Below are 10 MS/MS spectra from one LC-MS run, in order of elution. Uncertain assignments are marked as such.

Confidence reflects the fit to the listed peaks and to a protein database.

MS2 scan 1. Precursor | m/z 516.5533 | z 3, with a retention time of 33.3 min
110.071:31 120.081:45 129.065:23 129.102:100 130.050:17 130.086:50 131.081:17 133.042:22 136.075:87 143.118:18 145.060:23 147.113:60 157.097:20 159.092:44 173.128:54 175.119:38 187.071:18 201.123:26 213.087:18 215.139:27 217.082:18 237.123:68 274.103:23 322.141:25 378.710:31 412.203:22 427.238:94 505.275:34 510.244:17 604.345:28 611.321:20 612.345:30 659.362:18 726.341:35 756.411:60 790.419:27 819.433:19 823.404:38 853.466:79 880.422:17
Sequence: TYGGC(cam)EGPDAMYVK (90%)
Modified residues: carbamidomethylation on C5 | Chemical formula: C66H98N16O23S2 | Mass error: -3.3 ppm | Explained intensity: 38% | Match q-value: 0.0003
Assignments: 129.102 y1-H2O, 130.086 y1-NH3, 133.042 Imm-C(cam), 136.075 Imm-Y, 147.113 y1, 237.123 a2, 322.141 b3, 412.203 y7²⁺, 611.321 y5, 726.341 y6, 823.404 y7, 880.422 y8

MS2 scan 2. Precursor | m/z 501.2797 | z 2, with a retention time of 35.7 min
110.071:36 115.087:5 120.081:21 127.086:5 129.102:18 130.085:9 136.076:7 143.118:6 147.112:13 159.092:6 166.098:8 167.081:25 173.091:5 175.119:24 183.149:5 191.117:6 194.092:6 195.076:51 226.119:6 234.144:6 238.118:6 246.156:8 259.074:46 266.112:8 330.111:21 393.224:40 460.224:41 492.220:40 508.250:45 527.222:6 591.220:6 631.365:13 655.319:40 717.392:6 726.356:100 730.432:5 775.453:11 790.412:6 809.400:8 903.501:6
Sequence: EAAVLELEK (90%)
Modified residues: none | Chemical formula: C44H76N10O16 | Mass error: +0.8 ppm | Explained intensity: 9% | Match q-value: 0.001
Assignments: 129.102 y1-H2O, 130.085 y1-NH3, 147.112 y1, 173.091 a2, 631.365 y5, 730.432 y6
Likely also present: QM(ox)AFDFAR, charge 2, m/z 501.23; its peaks: 175.119 y1, 246.156 y2, 393.224 y3, 508.250 y4, 655.319 y5, 726.356 y6

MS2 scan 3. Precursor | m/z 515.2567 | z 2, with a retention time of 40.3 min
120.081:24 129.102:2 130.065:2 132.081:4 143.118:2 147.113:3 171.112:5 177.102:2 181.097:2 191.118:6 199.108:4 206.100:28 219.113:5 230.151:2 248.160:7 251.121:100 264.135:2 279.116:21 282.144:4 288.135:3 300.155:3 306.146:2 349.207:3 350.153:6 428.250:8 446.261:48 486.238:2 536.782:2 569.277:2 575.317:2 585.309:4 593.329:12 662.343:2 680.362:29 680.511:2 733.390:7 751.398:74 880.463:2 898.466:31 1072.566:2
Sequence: MFASFPTTK (99%)
Modified residues: none | Chemical formula: C48H72N10O13S | Mass error: -1.2 ppm | Explained intensity: 89% | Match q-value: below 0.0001
Assignments: 120.081 Imm-F, 129.102 y1-H2O, 147.113 y1, 171.112 PT-CO internal, 181.097 PT-H2O internal, 191.118 FA-CO internal, 199.108 PT internal, 219.113 FA internal, 230.151 y2-H2O, 248.160 y2, 251.121 a2, 279.116 b2, 282.144 PTT-H2O internal, 288.135 FAS-H2O internal, 300.155 PTT internal, 306.146 FAS internal, 349.207 y3, 350.153 b3, 428.250 y4-H2O, 446.261 y4, 575.317 y5-H2O, 593.329 y5, 680.362 y6, 733.390 y7-H2O, 751.398 y7, 880.463 y8-H2O, 898.466 y8

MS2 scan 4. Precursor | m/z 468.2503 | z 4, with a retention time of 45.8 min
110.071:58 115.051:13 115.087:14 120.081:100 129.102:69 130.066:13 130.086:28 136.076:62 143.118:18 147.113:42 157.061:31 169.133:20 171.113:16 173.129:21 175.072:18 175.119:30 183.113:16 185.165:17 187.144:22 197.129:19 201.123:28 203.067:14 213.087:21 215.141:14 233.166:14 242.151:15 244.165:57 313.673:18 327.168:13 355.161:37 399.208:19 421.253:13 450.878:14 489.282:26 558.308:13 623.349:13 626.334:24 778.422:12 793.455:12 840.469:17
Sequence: VASSVPVENFTIHGGLSR (90%)
Modified residues: none | Chemical formula: C82H132N24O26 | Mass error: -1.3 ppm | Explained intensity: 31% | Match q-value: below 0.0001
Assignments: 110.071 Imm-H, 120.081 Imm-F, 143.118 a2, 171.113 b2, 175.119 y1, 313.673 y6²⁺, 327.168 b4-H2O, 489.282 y5, 626.334 y6, 840.469 y8

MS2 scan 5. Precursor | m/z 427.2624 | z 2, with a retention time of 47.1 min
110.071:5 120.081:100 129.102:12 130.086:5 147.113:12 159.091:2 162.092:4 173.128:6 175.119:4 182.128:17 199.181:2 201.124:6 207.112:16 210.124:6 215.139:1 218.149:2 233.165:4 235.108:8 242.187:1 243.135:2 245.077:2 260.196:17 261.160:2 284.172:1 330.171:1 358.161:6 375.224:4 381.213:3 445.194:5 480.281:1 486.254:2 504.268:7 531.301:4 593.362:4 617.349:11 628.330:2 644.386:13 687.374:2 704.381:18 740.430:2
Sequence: LFLVYAK (99%)
Modified residues: none | Chemical formula: C44H68N8O9 | Mass error: -0.8 ppm | Explained intensity: 55% | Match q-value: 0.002
Assignments: 120.081 Imm-F, 129.102 y1-H2O, 130.086 y1-NH3, 147.113 y1, 201.124 y2-NH3, 207.112 YA-CO internal, 218.149 y2, 233.165 a2, 235.108 YA internal, 261.160 b2, 381.213 y3, 480.281 y4, 593.362 y5, 740.430 y6

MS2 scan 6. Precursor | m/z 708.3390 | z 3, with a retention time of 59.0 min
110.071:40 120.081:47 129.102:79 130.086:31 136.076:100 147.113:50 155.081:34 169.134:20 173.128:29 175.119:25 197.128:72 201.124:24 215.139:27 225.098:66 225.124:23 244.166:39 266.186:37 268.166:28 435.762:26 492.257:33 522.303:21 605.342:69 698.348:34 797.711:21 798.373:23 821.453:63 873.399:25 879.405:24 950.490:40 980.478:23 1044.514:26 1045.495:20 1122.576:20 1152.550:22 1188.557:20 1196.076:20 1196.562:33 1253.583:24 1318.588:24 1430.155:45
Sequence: QAPYENLNDQELGEYLAR (60%); alternatively none of these (40%)
Assignments: 136.076 Imm-Y, 175.119 y1, 522.303 y4, 798.373 b7-H2O, 821.453 y7, 950.490 y8

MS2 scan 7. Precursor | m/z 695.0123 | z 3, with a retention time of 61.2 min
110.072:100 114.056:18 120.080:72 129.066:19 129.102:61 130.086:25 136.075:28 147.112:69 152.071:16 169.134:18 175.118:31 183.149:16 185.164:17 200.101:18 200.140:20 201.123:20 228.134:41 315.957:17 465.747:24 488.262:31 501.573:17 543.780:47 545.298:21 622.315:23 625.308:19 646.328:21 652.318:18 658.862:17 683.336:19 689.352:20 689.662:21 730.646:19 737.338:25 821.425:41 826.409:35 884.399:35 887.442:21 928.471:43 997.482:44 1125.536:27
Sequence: FRVFVDGHQLFDFYHR (90%)
Modified residues: none | Chemical formula: C100H135N27O23 | Mass error: -3.5 ppm | Explained intensity: 41% | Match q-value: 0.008
Assignments: 110.072 Imm-H, 120.080 Imm-F, 136.075 Imm-Y, 175.118 y1, 543.780 b9²⁺, 622.315 y4, 689.352 parent-NH3³⁺, 737.338 y5, 821.425 b7, 884.399 y6, 997.482 y7, 1125.536 y8

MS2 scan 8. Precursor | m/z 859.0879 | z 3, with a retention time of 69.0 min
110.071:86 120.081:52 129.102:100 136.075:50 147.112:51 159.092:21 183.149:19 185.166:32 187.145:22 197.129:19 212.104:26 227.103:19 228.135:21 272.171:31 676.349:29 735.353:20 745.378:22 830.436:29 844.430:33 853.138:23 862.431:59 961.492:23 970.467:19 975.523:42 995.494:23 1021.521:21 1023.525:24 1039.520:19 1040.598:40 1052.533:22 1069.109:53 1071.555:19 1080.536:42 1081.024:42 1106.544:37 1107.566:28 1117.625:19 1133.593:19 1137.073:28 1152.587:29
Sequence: SSQLNSARPEGDNIMIWAEEVTK (90%)
Modified residues: none | Chemical formula: C109H175N31O39S | Mass error: +1.3 ppm | Explained intensity: 37% | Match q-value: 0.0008
Assignments: 129.102 y1-H2O, 147.112 y1, 159.092 Imm-W, 676.349 y6, 735.353 b14²⁺, 844.430 b8, 862.431 y7, 975.523 y8, 1052.533 b10-H2O, 1080.536 y19²⁺, 1106.544 y9, 1137.073 y20²⁺

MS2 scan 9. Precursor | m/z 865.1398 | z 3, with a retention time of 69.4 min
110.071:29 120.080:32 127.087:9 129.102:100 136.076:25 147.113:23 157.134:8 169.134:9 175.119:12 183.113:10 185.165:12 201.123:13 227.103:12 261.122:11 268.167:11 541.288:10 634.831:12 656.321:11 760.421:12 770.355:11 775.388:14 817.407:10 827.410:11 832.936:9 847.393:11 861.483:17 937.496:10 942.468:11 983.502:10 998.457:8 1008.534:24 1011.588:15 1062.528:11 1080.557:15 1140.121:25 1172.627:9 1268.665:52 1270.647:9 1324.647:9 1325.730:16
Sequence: EGKPPISVKFEIPYFTTSGIQVR (90%)
Modified residues: none | Chemical formula: C121H189N29O34 | Mass error: +0.9 ppm | Explained intensity: 34% | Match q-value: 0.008
Assignments: 120.080 Imm-F, 136.076 Imm-Y, 175.119 y1, 634.831 y11²⁺, 760.421 y7, 861.483 y8, 1008.534 y9, 1140.121 y20²⁺, 1268.665 y11, 1325.730 b12

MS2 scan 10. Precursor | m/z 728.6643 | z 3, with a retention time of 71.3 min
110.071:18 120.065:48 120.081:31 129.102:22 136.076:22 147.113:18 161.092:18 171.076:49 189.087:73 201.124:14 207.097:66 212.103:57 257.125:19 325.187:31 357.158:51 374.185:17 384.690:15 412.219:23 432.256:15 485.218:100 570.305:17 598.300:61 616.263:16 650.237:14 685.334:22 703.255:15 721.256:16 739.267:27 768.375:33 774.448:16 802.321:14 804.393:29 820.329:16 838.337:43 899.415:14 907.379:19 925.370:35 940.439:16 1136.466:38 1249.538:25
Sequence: STGC(cam)DFAVSPNLMPMQQIST (90%)
Modified residues: carbamidomethylation on C4 | Chemical formula: C91H146N24O32S3 | Mass error: +0.6 ppm | Explained intensity: 73% | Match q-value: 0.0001
Assignments: 120.065 y1, 120.081 Imm-F, 161.092 a2, 171.076 b2-H2O, 189.087 b2, 201.124 IS internal, 207.097 y2, 212.103 PN internal, 257.125 QQ internal, 325.187 PNL internal, 357.158 PMQ internal, 412.219 SPNL internal, 485.218 PMQQ internal, 598.300 PMQQI internal, 685.334 PMQQIS internal, 721.256 b7-H2O, 739.267 b7, 804.393 y7, 820.329 b8-H2O, 838.337 b8, 925.370 b9, 1136.466 b11

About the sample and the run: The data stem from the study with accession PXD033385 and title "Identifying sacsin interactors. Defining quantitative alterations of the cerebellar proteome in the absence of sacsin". Species in the dataset: Homo sapiens and Mus musculus. Mouse cerebellum lysed in 8 M urea, in-solution trypsin digestion, label-free nLC-ESI-MS/MS on Orbitrap Exploris 480; sacsin immunoprecipitation eluates from differentiated SH-SY5Y cells analysed on Q Exactive HF. Experimental condition: strain: C57BL/6; material: cerebellum; genotype: wild type; extract: whole tissue lysate (8 M urea); method: Orbitrap Exploris 480. Proteins were digested with trypsin. The method of fragmentation was HCD.